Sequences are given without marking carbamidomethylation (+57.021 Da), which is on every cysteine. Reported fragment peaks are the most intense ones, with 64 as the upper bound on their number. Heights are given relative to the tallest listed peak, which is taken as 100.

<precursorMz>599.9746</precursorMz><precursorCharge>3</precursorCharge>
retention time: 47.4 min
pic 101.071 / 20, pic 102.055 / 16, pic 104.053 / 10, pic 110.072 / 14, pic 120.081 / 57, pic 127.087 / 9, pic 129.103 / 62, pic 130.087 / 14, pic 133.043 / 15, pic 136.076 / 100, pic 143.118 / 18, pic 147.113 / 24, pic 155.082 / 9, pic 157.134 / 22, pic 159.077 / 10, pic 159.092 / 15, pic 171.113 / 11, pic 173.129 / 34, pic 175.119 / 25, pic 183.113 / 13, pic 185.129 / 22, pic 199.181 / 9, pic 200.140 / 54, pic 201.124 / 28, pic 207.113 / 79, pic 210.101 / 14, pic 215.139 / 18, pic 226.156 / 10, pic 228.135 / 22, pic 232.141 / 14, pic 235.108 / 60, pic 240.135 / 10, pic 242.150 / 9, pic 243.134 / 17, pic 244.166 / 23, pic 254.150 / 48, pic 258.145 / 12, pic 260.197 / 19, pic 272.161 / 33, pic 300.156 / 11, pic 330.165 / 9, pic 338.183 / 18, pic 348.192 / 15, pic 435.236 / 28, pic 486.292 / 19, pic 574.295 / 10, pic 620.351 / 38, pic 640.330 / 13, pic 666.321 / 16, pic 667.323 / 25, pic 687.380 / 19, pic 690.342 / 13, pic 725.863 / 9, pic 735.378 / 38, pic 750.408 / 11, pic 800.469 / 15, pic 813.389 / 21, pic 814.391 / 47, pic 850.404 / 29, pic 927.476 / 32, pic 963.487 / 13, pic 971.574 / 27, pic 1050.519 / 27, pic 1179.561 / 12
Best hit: AYIASLESLDN(+0.98)GKPYR
Conf.: confident, 99%
Share of listed intensity explained: 40% | Bonds covered: 12 of 15 | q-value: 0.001 | Source protein: Aldehyde dehydrogenase, mitochondrial-like (LOC116289167, A0A6P8H691) | Stretches of unproven order: A1-Y2, S5-L6, G12-K13
Peaks accounted for:
pic 101.071 / 20 unknown, pic 102.055 / 16 immonium E, pic 104.053 / 10 unknown, pic 110.072 / 14 unknown, pic 120.081 / 57 unknown, pic 127.087 / 9 unknown, pic 129.103 / 62 unknown, pic 130.087 / 14 unknown, pic 133.043 / 15 unknown, pic 136.076 / 100 immonium Y, pic 143.118 / 18 unknown, pic 147.113 / 24 unknown, pic 155.082 / 9 unknown, pic 157.134 / 22 unknown, pic 159.077 / 10 unknown, pic 159.092 / 15 unknown, pic 171.113 / 11 unknown, pic 173.129 / 34 unknown, pic 175.119 / 25 y1, pic 183.113 / 13 unknown, pic 185.129 / 22 unknown, pic 199.181 / 9 unknown, pic 200.140 / 54 unknown, pic 201.124 / 28 unknown, pic 207.113 / 79 a2, pic 210.101 / 14 unknown, pic 215.139 / 18 unknown, pic 226.156 / 10 unknown, pic 228.135 / 22 unknown, pic 232.141 / 14 unknown, pic 235.108 / 60 b2, pic 240.135 / 10 unknown, pic 242.150 / 9 unknown, pic 243.134 / 17 unknown, pic 244.166 / 23 unknown, pic 254.150 / 48 IAS-H2O internal, pic 258.145 / 12 unknown, pic 260.197 / 19 unknown, pic 272.161 / 33 IAS internal, pic 300.156 / 11 unknown, pic 330.165 / 9 SLE internal, pic 338.183 / 18 y2, pic 348.192 / 15 b3, pic 435.236 / 28 y3, pic 486.292 / 19 unknown, pic 574.295 / 10 unknown, pic 620.351 / 38 y5, pic 640.330 / 13 unknown, pic 666.321 / 16 unknown, pic 667.323 / 25 unknown, pic 687.380 / 19 unknown, pic 690.342 / 13 y12++, pic 725.863 / 9 y13++, pic 735.378 / 38 y6, pic 750.408 / 11 unknown, pic 800.469 / 15 unknown, pic 813.389 / 21 unknown, pic 814.391 / 47 unknown, pic 850.404 / 29 y7, pic 927.476 / 32 unknown, pic 963.487 / 13 y8, pic 971.574 / 27 unknown, pic 1050.519 / 27 y9, pic 1179.561 / 12 y10

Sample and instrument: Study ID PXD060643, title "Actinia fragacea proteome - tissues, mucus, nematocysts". Sample origin: Actinia fragacea. Conditions of this sample: extract: SDT buffer protein extract, trypsin digest. The protease here was trypsin. The mass spectrometer used was Q Exactive HF, with HCD as the fragmentation method.